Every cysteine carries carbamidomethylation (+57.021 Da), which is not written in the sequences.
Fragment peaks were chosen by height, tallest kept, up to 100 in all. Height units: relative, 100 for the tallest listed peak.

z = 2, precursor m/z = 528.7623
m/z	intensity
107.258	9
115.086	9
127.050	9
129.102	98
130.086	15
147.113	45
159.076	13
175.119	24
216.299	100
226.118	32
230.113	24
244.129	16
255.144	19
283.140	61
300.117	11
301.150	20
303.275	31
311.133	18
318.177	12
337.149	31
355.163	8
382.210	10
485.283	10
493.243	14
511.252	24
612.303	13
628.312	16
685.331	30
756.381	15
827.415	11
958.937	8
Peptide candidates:
1) SAAAAGPGQGGGR 0.99
PTMs: none
Formula: C41H69N17O16
Calculated monoisotopic mass: 1055.5108 Da
Mass error: -0.7 ppm
Intensity explained: 33%
Backbone bonds with an ion: 6 of 12
Protein match: Transmembrane protein 275 (TMEM275, A0A0U1RQS6)
Neutral mass: 1055.510 Da
Order taken from the database: S1-A2, P7-G12
Peak identities: 159.076: b2, 175.119: y1, 226.118: internal AGP, 230.113: b3, 283.140: b4-H2O, 301.150: b4, 628.312: y7, 685.331: y8, 756.381: y9, 827.415: y10

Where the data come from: organism=Homo sapiens. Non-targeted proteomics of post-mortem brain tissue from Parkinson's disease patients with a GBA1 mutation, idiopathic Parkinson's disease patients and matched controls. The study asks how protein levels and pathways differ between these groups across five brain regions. Experimental condition: material: brain tissue; clinical group: control. The protein sample was treated with trypsin for digestion. Instrument: Q Exactive HF (fragmentation by HCD).